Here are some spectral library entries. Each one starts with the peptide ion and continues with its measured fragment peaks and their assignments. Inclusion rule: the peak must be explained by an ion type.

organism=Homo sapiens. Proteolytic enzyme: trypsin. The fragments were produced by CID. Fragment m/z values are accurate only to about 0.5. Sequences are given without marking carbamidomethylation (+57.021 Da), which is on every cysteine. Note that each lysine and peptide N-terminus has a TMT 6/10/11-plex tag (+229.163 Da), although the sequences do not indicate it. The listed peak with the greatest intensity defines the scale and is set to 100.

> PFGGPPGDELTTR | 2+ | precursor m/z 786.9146
446.34 11 a2
473.24 4 y4-NH3
474.24 18 b2
490.23 21 y4
491.17 4 y4 iso1
531.26 18 b3
532.28 6 b3 iso1
560.38 4 a4
588.28 41 b4
589.36 7 b4 iso1
601.28 6 y5-H2O
619.28 89 y5
620.30 20 y5 iso1
685.35 4 b5
773.33 6 y7-H2O
778.03 53 parent-H2O^2
954.43 100 b8
955.47 18 b8 iso1
985.39 26 y9
986.37 9 y9 iso1
1042.43 15 y10
1043.55 5 y10 iso1
1099.49 20 y11
1100.64 6 y11 iso1
1196.62 11 b10
1246.57 8 y12
1247.59 5 y12 iso1
1297.65 4 b11
1398.78 7 b12
1399.75 4 b12 iso1
Reliability: confident, 99%